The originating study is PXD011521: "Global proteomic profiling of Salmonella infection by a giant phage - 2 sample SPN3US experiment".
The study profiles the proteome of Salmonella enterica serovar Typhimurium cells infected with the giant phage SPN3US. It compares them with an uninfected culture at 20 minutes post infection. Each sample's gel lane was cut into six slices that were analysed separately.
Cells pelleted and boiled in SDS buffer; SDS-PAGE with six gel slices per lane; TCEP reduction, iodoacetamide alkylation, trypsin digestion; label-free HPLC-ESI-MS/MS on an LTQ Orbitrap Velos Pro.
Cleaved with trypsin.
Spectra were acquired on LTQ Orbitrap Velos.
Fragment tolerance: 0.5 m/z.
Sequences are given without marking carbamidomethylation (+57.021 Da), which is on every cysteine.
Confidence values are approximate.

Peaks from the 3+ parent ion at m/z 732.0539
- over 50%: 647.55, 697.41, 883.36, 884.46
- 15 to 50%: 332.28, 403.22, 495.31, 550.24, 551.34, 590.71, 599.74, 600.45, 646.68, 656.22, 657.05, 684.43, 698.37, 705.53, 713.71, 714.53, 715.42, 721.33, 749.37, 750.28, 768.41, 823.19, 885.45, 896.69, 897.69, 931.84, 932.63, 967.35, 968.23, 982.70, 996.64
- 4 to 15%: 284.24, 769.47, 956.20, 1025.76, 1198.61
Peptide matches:
#1 VLAPINNFIN[+0.9840]TLDAFFAAGGK - tentative
#2 VLAPINN[+0.9840]FINTLDAFFAAGGK - speculative
#3 VLAPIN[+0.9840]NFINTLDAFFAAGGK - speculative
Precursor neutral mass: 2193.140 Da
Interpreted peaks, taking the likeliest candidate: 883.36 (y9), 647.55 (b12-H2O(2+)), 697.41 (y7), 884.46 (y9 isotope), 550.24 (y6), 823.19 (b15(2+)), 698.37 (y7 isotope), 768.41 (y8), 982.70 (b9 or y19-H2O(2+)), 931.84 (b17(2+)), 656.22 (b12(2+)), 896.69 (b16(2+)), 403.22 (y5), 749.37 (b14(2+)), 551.34 (y6 isotope), 599.74 (b11(2+)), 332.28 (y4), 1198.61 (b11), 956.20 (y18(2+)), 769.47 (y8 isotope), 284.24 (b3)